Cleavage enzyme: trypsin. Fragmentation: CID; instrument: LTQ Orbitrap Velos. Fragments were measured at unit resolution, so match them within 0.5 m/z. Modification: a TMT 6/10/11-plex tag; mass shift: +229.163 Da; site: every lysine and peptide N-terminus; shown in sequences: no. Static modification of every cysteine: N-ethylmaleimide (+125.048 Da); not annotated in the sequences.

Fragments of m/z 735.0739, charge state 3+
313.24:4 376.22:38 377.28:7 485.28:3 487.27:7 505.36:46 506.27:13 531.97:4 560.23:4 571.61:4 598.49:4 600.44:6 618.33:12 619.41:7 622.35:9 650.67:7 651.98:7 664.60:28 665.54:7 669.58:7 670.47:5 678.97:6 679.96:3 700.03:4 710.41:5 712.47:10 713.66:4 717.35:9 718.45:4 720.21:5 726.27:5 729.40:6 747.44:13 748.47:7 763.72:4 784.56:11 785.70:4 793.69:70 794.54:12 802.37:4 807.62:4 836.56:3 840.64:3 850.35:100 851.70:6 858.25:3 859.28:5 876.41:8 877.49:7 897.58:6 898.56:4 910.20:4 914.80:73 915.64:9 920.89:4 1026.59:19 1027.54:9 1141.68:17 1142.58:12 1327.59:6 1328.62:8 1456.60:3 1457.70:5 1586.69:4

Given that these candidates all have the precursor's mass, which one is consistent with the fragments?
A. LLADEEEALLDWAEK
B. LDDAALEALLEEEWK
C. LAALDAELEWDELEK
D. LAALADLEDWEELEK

D: LAALADLEDWEELEK. The number of matched b and y ions is 5 for A, 3 for B, 11 for C and 16 for D.

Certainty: confident, 99%
Peak labels: y1 376.22 | y1 iso1 377.28 | b3 485.28 | y2-H2O 487.27 | y2 505.36 | y2 iso1 506.27 | y6^2 531.97 | b9^2 571.61 | b4 598.49 | y3-H2O 600.44 | y3 618.33 | b10^2 664.60 | b5 669.58 | y9^2 710.41 | y4 747.44 | y4 iso1 748.47 | b6 784.56 | b6 iso1 785.70 | b12^2 793.69 | b13^2 850.35 | y5 876.41 | b7 897.58 | b14^2 914.80 | b8 1026.59 | b8 iso1 1027.54 | b9 1141.68 | b9 iso1 1142.58 | b10 1327.59 | b11 1456.60